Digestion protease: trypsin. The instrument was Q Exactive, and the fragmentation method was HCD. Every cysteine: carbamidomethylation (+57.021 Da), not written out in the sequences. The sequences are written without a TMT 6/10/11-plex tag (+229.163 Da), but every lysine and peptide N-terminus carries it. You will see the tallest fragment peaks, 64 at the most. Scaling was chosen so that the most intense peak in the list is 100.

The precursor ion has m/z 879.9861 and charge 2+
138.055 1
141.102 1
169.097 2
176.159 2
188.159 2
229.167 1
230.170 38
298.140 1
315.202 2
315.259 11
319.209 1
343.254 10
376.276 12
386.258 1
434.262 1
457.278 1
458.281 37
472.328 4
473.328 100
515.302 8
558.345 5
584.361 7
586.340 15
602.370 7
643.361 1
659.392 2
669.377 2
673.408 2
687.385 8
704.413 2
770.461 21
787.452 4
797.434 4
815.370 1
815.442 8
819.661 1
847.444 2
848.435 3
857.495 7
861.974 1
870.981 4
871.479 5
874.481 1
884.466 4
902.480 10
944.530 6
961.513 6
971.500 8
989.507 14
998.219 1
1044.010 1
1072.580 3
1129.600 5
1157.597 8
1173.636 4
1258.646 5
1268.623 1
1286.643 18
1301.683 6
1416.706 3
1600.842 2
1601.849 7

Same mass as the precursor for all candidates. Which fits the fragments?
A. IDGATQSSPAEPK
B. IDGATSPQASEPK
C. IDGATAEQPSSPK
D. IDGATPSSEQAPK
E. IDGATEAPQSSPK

Option: A; peptide: IDGATQSSPAEPK. Tally of matched b and y ions: 21 for A, 15 for B, 12 for C, 13 for D and 12 for E.

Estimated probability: 0.99
Peak annotations: 376.276 -> y1+, 473.328 -> y2+, 602.370 -> y3+, 673.408 -> y4+, 770.461 -> y5+, 857.495 -> y6+, 944.530 -> y7+, 1072.580 -> y8+, 1173.636 -> y9+, 1301.683 -> y11+, 1416.706 -> y12+, 343.254 -> b1+, 458.281 -> b2+, 515.302 -> b3+, 586.340 -> b4+, 687.385 -> b5+, 815.442 -> b6+, 902.480 -> b7+, 989.507 -> b8+, 1157.597 -> b10+, 1286.643 -> b11+, 584.361 -> y3-H2O+, 669.377 -> b5-H2O+, 797.434 -> b6-H2O+, 884.466 -> b7-H2O+, 971.500 -> b8-H2O+, 1268.623 -> b11-H2O+, 315.259 -> a1+, 558.345 -> a4+, 659.392 -> a5+, 787.452 -> a6+, 874.481 -> a7+, 961.513 -> a8+, 1129.600 -> a10+, 1258.646 -> a11+, 870.981 -> parent-H2O++, 871.479 -> parent-NH3++, 141.102 -> int PA-CO, 169.097 -> int PA, 298.140 -> int PAE, 230.170 -> intact tag